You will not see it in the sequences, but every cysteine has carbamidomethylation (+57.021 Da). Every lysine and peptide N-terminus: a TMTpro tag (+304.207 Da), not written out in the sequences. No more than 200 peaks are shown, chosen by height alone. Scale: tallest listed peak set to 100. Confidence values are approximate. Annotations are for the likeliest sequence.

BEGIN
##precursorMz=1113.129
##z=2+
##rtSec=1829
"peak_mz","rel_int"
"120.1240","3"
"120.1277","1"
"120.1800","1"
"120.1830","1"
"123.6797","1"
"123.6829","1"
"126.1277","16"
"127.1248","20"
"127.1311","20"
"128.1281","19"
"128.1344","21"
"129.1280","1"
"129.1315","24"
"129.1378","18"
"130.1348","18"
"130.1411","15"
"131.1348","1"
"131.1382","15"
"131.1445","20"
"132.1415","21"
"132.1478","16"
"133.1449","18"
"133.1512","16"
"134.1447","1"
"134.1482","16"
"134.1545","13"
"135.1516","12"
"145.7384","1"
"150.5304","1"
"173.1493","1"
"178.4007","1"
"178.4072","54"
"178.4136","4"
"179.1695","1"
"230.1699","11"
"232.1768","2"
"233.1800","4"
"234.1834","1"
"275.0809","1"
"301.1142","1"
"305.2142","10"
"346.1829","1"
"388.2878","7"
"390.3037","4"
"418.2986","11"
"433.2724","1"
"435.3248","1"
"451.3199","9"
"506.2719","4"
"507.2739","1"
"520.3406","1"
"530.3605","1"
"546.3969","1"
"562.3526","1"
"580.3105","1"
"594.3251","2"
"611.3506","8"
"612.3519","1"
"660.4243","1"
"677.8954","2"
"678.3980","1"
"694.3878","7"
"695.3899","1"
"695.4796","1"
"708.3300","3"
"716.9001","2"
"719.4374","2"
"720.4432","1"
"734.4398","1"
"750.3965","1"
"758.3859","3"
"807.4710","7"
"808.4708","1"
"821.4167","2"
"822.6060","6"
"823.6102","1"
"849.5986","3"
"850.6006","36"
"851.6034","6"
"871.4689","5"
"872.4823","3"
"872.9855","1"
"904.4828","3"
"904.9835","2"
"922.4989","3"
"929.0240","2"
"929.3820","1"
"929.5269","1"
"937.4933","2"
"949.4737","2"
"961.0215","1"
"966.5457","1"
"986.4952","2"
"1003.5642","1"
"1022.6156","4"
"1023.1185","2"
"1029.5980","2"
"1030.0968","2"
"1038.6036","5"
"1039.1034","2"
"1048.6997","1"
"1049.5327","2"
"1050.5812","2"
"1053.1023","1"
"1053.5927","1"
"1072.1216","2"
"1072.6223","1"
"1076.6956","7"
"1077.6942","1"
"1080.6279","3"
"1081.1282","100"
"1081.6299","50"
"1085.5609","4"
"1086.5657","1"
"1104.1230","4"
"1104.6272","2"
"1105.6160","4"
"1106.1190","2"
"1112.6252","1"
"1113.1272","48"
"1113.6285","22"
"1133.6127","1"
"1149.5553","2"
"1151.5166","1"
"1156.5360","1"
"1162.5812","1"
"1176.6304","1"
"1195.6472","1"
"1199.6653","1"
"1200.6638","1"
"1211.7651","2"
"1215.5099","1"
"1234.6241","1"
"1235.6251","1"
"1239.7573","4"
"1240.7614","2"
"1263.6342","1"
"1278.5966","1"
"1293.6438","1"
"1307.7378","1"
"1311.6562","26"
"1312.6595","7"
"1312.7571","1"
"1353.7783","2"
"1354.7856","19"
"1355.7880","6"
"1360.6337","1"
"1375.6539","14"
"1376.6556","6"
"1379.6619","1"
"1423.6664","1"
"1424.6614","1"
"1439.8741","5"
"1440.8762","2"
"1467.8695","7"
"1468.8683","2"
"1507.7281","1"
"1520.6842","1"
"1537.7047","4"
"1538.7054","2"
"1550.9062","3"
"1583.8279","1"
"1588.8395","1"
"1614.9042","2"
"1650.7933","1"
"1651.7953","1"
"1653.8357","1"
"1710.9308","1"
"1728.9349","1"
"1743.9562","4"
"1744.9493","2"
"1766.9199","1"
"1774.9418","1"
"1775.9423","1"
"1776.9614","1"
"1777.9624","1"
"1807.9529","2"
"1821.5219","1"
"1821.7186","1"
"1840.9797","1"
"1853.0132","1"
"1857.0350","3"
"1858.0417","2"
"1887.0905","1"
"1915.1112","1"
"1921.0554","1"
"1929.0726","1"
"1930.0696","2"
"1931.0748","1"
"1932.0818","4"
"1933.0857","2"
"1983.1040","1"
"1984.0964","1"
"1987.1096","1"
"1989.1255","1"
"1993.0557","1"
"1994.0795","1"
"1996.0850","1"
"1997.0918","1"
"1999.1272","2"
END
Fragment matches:
m/z 451.3199: y1 +K
m/z 611.3506: y2 +C
m/z 758.3859: y3 +M[Oxidation]
m/z 871.4689: y4 +I
m/z 986.4952: y5 +D
m/z 1149.5553: y6 +Y
m/z 1278.5966: y7 +E
m/z 1375.6539: y8 +P
m/z 1807.9529: y9 +K
m/z 904.4828: y9^2+
m/z 418.2986: b1 +L
m/z 850.6006: b2 +K
m/z 1076.6956: b4 +PE
m/z 1239.7573: b5 +Y
m/z 1354.7856: b6 +D
m/z 677.8954: b6^2+
m/z 1467.8695: b7 +I
m/z 734.4398: b7^2+
m/z 1614.9042: b8 +M[Oxidation]
m/z 1774.9418: b9 +C
m/z 594.3251: y2-NH3
m/z 694.3878: y3-CH4SO
m/z 807.4710: y4-CH4SO
m/z 922.4989: y5-CH4SO
m/z 1085.5609: y6-CH4SO
m/z 1311.6562: y8-CH4SO
m/z 1743.9562: y9-CH4SO
m/z 872.4823: y9-CH4SO^2+
m/z 1550.9062: b8-CH4SO
m/z 1710.9308: b9-CH4SO
m/z 390.3037: a1
m/z 822.6060: a2
m/z 1048.6997: a4
m/z 1211.7651: a5
m/z 1439.8741: a7
m/z 1081.1282: parent-CH4SO^2+
m/z 1104.1230: parent-H2O^2+
m/z 1113.1272: parent^2+
m/z 305.2142: intact tag
m/z 126.1277: tag reporter
m/z 127.1248: tag reporter
m/z 127.1311: tag reporter
m/z 128.1281: tag reporter
m/z 128.1344: tag reporter
m/z 129.1280: tag reporter
m/z 129.1315: tag reporter
m/z 129.1378: tag reporter
m/z 130.1348: tag reporter
m/z 130.1411: tag reporter
m/z 131.1348: tag reporter
m/z 131.1382: tag reporter
m/z 131.1445: tag reporter
m/z 132.1415: tag reporter
m/z 132.1478: tag reporter
m/z 133.1449: tag reporter
m/z 133.1512: tag reporter
m/z 134.1447: tag reporter
m/z 134.1482: tag reporter
m/z 134.1545: tag reporter
m/z 135.1516: tag reporter
m/z 612.3519: y2 iso1
m/z 678.3980: b6^2+ iso1
m/z 695.3899: y3-CH4SO iso1
m/z 808.4708: y4-CH4SO iso1
m/z 823.6102: a2 iso1
m/z 851.6034: b2 iso1
m/z 872.9855: y9-CH4SO^2+ iso1
m/z 904.9835: y9^2+ iso1
m/z 1077.6942: b4 iso1
m/z 1081.6299: parent-CH4SO^2+ iso1
m/z 1086.5657: y6-CH4SO iso1
m/z 1104.6272: parent-H2O^2+ iso1
m/z 1113.6285: parent^2+ iso1
m/z 1240.7614: b5 iso1
m/z 1312.6595: y8-CH4SO iso1
m/z 1355.7880: b6 iso1
m/z 1376.6556: y8 iso1
m/z 1440.8762: a7 iso1
m/z 1468.8683: b7 iso1
m/z 1744.9493: y9-CH4SO iso1
m/z 1775.9423: b9 iso1
Possible sequences:
#1 LKPEYDIM[Oxidation]CK (99%)
Modified residues: oxidation on M8; Explained intensity: 77%; Bond coverage: 9 of 9; Protein match: Obg-like ATPase 1 (OLA1, Q9NTK5); Organism: Homo sapiens; Residues whose order the peaks leave open: none

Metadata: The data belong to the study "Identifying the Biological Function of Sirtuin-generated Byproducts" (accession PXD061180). Species sampled: Homo sapiens. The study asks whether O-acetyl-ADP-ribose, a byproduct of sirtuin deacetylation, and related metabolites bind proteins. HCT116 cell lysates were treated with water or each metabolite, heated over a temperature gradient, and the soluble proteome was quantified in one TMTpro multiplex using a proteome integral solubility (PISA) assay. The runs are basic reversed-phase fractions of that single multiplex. Sample details: strain: HCT116; material: cell lysate; extract: soluble fraction after 48-58 °C heat gradient; multiplexed treatments: water control, O-acetyl-ADP-ribose, ADP-ribose, nicotinamide, NAD, AMP (1 mM each). The digesting enzyme was trypsin. Acquisition: HCD on Orbitrap Fusion Lumos.